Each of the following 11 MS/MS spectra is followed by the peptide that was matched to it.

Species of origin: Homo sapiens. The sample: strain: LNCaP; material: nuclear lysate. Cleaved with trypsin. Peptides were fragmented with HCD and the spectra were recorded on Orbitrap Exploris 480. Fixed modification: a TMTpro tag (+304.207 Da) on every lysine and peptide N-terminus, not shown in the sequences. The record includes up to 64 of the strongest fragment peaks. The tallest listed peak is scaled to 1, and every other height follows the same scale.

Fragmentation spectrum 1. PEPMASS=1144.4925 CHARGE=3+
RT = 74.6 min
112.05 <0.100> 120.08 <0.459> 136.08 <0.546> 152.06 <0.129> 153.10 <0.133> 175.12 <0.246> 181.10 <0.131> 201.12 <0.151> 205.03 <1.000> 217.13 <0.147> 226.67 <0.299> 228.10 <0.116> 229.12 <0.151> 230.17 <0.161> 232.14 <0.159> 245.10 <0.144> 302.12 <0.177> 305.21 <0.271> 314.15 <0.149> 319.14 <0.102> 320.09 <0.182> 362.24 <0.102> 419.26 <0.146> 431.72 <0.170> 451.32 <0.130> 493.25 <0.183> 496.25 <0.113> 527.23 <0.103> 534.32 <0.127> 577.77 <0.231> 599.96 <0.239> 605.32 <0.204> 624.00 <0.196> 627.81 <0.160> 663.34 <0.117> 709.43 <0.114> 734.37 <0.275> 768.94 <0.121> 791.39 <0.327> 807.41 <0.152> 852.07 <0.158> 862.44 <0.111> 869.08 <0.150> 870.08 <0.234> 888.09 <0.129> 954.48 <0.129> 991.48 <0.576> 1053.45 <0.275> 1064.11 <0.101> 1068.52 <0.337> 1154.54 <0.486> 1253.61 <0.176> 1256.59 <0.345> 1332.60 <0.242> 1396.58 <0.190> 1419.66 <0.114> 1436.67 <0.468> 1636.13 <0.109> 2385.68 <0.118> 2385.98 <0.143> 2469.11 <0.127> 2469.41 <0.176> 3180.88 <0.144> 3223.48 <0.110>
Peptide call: NGEEGM[Oxidation]DIDDPFSGFPM[Oxidation]GMGGFTNVNFGR - very likely, 85%
Matched peaks: y14-CH4SO 1436.67; imm. F 120.08; y12 1256.59; y10 1068.52; b5 791.39; b4 734.37; b7 1053.45; tag ion 305.21; y1 175.12; b10-CH4SO 1332.60; b3 605.32; b10 1396.58; y4 493.25; internal GM[Oxidation]D 320.09; internal PM[Oxidation]G 302.12; y2 232.14; y7 807.41; b1 419.26; y8 954.48

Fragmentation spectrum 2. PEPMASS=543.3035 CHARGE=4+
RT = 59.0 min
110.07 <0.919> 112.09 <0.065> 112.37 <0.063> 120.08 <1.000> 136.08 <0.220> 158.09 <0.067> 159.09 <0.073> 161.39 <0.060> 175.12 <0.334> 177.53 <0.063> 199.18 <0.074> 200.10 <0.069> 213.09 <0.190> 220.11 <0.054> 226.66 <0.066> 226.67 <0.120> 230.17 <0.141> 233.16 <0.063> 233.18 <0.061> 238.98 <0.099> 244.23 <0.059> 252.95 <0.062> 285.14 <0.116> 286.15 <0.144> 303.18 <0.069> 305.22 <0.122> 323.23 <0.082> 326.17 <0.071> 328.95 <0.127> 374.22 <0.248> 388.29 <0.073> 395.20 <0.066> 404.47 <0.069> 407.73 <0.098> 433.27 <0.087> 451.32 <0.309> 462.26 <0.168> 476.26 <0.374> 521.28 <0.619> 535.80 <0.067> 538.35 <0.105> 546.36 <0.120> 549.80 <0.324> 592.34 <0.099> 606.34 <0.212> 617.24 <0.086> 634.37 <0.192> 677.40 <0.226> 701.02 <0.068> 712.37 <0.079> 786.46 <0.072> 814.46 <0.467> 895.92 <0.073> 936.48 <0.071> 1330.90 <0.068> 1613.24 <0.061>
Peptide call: QIMHHFIPDLLFAQR - near certain, 99%
Matched peaks: imm. F 120.08; imm. H 110.07; y4 521.28; b4 814.46; b5²⁺ 476.26; y1 175.12; b6²⁺ 549.80; y3 374.22; b3 677.40; b7²⁺ 606.34; y5 634.37; internal PD 213.09; y2-NH3 286.15; tag ion 305.22; b2 546.36; internal HF 285.14; b4²⁺ 407.73; b1 433.27; a4 786.46; internal IPD 326.17; y2 303.18; internal AQ 200.10; y1-NH3 158.09; imm. R-NH3 112.09

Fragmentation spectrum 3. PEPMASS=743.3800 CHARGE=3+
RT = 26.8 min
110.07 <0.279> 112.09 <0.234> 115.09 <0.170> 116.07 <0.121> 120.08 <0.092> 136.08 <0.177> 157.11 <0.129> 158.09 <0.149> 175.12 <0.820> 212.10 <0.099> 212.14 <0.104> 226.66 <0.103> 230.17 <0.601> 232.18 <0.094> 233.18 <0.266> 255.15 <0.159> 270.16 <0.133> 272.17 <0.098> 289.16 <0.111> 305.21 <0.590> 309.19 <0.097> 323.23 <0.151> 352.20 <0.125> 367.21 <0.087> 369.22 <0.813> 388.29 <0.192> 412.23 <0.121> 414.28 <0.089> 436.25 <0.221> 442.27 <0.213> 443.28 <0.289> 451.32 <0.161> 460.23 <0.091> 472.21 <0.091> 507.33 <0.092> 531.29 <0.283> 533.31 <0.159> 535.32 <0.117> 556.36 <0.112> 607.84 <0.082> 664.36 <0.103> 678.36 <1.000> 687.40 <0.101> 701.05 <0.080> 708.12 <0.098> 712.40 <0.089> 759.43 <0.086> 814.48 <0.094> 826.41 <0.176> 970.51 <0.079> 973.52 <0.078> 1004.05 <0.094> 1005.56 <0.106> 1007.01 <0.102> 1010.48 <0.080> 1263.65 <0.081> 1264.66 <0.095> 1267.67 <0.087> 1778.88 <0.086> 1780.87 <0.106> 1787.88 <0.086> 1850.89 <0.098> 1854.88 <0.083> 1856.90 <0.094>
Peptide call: MVEM[Oxidation]QKDPM[Oxidation]EPPR - near certain, 99%
Matched peaks: y6-CH4SO 678.36; y1 175.12; y3 369.22; tag ion 305.21; imm. R-NH3 112.09; b1 436.25; y2-NH3 255.15; y1-NH3 158.09; y1-H2O 157.11; y3-NH3 352.20; b2 535.32; b3 664.36; y2 272.17; a2 507.33

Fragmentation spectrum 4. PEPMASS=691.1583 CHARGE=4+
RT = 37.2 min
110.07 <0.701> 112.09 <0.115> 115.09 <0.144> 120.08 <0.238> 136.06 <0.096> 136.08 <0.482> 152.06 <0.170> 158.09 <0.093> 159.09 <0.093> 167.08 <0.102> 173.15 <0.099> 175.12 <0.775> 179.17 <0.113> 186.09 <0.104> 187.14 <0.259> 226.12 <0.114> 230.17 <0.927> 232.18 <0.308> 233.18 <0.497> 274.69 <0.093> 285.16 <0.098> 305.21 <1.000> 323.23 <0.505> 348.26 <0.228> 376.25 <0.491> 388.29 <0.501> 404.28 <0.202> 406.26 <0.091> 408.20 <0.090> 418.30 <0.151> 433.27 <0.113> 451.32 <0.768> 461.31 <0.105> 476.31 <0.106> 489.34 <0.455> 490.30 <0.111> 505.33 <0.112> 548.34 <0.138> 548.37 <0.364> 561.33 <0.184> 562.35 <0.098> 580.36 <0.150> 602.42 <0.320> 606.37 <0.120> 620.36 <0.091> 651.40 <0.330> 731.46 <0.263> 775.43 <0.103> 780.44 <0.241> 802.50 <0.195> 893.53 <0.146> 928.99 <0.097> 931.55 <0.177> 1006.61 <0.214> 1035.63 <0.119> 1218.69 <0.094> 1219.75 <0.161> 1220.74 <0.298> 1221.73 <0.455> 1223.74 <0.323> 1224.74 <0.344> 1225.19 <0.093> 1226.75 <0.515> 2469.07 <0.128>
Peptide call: KVDGSVNAYAINVSQKR - very likely, 90%
Matched peaks: tag ion 305.21; y1 175.12; imm. Y 136.08; y8 1219.75; b5²⁺ 548.34; y6 1035.63; imm. R-NH3 112.09; b3²⁺ 476.31; y1-NH3 158.09

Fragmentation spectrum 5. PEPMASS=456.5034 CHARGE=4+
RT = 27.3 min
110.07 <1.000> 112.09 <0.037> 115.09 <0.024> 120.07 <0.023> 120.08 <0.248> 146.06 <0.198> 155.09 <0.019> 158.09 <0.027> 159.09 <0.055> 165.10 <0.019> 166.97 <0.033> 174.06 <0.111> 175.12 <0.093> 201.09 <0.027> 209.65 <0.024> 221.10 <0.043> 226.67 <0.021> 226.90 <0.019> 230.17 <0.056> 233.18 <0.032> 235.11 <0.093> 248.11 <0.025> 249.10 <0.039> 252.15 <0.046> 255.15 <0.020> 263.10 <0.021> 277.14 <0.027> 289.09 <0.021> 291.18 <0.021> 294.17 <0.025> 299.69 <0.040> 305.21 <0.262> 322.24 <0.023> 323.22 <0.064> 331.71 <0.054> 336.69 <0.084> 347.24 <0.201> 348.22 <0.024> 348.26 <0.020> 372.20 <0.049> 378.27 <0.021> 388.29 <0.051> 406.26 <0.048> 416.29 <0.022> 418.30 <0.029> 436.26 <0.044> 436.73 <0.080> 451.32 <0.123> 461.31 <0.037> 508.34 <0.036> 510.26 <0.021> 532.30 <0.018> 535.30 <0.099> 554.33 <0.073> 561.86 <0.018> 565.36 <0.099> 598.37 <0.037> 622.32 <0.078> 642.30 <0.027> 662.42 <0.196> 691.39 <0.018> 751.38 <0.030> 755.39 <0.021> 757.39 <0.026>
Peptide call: TEHAEFLHCK - very likely, 90%
Matched peaks: imm. H 110.07; tag ion 305.21; imm. F 120.08; y1 451.32; b2 535.30; b3²⁺ 336.69; b5²⁺ 436.73; y2 554.33; b4²⁺ 372.20; b1 406.26; internal AE 201.09; b6²⁺ 510.26; a1 378.27; y3 691.39

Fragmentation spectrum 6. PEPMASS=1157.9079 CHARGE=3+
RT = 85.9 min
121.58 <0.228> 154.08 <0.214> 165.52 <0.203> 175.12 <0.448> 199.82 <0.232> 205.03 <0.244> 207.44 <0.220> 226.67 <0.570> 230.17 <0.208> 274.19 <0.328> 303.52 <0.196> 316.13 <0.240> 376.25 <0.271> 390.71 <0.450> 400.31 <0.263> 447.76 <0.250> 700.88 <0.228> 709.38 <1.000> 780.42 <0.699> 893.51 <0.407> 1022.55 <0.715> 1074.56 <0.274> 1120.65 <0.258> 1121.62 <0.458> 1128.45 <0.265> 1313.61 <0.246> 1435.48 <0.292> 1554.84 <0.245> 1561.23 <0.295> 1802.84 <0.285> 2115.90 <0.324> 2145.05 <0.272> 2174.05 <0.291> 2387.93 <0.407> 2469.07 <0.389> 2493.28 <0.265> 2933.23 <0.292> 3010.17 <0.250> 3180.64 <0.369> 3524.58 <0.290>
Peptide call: AFADALEVIPM[Oxidation]ALSENSGM[Oxidation]NPIQTMTEVR - very likely, 85%
Matched peaks: b4 709.38; b7 1022.55; b5 780.42; b8 1121.62; y1 175.12; b6 893.51; y2 274.19; y9 1074.56; b1 376.25; internal PM[Oxidation]A 316.13

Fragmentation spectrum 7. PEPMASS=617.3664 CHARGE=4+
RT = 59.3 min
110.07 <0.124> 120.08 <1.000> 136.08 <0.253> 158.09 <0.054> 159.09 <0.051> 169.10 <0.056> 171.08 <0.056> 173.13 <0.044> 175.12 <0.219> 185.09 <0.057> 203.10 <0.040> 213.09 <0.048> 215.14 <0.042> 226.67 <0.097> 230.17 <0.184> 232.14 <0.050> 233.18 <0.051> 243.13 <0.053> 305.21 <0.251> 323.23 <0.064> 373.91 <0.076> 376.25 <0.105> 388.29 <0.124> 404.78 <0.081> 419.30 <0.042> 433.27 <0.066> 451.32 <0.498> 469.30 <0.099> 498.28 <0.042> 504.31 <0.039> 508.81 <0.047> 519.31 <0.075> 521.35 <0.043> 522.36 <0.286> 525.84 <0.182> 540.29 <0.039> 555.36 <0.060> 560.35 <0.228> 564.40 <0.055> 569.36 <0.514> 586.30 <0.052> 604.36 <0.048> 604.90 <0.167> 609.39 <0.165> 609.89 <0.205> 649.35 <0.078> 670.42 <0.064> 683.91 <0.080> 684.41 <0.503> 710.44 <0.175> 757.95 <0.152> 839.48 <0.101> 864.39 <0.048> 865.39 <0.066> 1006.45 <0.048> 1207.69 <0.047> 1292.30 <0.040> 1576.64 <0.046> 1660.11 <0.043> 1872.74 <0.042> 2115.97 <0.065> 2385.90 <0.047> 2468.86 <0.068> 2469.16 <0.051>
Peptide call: AKELSVMFIETSAK - near certain, 99%
Matched peaks: imm. F 120.08; b5²⁺ 569.36; b7²⁺ 684.41; y1 451.32; y2 522.36; tag ion 305.21; b5-H2O²⁺ 560.35; b6-H2O²⁺ 609.89; b4²⁺ 525.84; y4 710.44; y3 609.39; b8²⁺ 757.95; b1 376.25; y5 839.48; b3²⁺ 469.30; b2²⁺ 404.78; internal EL 243.13; internal EL-CO 215.14

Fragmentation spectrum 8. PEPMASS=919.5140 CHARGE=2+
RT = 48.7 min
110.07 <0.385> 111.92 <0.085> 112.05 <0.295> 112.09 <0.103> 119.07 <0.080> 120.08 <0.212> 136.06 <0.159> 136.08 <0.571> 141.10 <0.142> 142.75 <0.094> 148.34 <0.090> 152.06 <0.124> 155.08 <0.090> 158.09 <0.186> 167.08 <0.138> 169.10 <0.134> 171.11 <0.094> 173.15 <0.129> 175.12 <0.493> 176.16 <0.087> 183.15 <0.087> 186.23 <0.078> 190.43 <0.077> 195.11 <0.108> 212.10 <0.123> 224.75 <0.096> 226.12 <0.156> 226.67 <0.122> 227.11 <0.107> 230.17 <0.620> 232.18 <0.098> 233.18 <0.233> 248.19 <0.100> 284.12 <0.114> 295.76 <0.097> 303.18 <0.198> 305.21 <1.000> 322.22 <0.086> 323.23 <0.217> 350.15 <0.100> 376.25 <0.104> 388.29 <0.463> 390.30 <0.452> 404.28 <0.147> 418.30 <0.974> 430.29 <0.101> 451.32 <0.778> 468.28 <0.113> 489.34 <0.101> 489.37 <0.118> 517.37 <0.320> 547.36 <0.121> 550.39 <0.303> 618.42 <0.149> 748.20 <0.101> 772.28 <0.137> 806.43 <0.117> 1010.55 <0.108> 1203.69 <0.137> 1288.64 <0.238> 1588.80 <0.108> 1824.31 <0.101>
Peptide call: LVTGGYDYDVK - near certain, 99%
Matched peaks: tag ion 305.21; b1 418.30; y1 451.32; imm. Y 136.08; a1 390.30; b2 517.37; y2 550.39; b9 1288.64; b3 618.42; a2 489.37; b7 1010.55

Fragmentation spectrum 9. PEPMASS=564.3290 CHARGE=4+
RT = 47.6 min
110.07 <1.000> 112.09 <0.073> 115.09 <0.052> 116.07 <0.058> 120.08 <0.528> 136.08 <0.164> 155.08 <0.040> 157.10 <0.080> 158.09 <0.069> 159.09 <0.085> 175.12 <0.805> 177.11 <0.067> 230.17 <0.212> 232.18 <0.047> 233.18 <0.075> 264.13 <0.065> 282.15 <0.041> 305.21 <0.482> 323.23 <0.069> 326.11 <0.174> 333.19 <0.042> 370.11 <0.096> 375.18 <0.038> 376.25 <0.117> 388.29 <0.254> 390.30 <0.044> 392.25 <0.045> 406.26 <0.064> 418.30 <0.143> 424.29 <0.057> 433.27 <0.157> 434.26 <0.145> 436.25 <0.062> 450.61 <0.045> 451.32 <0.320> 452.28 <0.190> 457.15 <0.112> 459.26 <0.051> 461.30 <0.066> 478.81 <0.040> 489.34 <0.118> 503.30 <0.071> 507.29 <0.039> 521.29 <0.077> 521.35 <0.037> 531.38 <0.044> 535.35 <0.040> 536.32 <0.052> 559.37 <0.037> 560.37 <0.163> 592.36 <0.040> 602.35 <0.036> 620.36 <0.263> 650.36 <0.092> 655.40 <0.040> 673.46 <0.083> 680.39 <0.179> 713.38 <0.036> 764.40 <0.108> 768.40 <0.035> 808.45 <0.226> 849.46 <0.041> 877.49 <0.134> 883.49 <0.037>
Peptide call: FLDAGHKLNFAVASR - near certain, 99%
Matched peaks: imm. H 110.07; y1 175.12; imm. F 120.08; tag ion 305.21; b5 808.45; b1 452.28; b3 680.39; y8 877.49; y7 764.40; y6 650.36; imm. R-NH3 112.09; y5 503.30; y1-NH3 158.09; a1 424.29; y3 333.19; y9²⁺ 655.40

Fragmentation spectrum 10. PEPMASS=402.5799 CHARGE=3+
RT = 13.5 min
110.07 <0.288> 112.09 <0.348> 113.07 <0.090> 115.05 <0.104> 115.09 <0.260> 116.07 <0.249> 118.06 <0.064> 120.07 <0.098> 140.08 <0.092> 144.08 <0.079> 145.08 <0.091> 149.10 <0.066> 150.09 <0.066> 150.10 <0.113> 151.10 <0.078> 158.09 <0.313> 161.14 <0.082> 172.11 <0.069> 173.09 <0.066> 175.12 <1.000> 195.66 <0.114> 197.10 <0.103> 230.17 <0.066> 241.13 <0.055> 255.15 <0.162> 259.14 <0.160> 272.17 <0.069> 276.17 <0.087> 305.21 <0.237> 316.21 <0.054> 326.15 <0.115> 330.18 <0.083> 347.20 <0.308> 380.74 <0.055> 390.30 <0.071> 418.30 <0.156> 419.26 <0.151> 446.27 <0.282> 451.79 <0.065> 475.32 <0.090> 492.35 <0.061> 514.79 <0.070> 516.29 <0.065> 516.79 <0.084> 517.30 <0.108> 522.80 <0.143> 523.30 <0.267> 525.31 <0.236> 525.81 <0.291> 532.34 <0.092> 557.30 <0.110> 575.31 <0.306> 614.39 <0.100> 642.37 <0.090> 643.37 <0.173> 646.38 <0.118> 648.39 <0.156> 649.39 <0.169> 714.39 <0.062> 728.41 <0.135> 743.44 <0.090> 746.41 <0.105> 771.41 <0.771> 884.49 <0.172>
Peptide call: IGREVATR - near certain, 99%
Matched peaks: y1 175.12; y7-NH3 771.41; imm. R-NH3 112.09; y1-NH3 158.09; y3 347.20; y5 575.31; y4 446.27; tag ion 305.21; y2-NH3 259.14; b1 418.30; y5-H2O 557.30; b3-NH3 614.39; b4-NH3 743.44; b2 475.32; y2 276.17; y3-NH3 330.18; a1 390.30; internal AT 173.09; y6-NH3 714.39; b4²⁺ 380.74; b3²⁺ 316.21

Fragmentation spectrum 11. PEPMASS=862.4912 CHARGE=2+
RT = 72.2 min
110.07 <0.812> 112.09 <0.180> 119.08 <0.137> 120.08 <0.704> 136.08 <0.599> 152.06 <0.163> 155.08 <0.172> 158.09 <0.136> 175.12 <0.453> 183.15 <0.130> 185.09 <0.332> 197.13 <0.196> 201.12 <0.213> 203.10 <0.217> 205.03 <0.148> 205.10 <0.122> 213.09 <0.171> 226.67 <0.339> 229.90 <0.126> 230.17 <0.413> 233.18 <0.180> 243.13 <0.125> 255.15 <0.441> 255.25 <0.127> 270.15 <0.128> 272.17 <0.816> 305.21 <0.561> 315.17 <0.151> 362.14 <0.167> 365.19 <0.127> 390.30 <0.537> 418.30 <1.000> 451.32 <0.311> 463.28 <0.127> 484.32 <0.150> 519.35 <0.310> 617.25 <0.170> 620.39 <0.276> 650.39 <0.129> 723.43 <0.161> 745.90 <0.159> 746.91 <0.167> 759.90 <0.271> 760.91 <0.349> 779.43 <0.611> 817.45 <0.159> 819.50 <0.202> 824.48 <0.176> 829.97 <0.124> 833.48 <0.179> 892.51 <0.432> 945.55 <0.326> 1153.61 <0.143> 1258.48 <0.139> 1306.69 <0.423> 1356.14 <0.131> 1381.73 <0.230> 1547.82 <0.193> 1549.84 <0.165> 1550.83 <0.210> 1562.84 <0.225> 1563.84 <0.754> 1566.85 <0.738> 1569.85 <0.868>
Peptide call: ITMELFSNIVPR - near certain, 99%
Matched peaks: b1 418.30; y2 272.17; imm. F 120.08; b4 779.43; tag ion 305.21; a1 390.30; y1 175.12; y2-NH3 255.15; b5 892.51; y11 1306.69; y8 945.55; b2 519.35; imm. R-NH3 112.09; internal TME 362.14; internal SNI 315.17; y4 484.32; y1-NH3 158.09; b3 650.39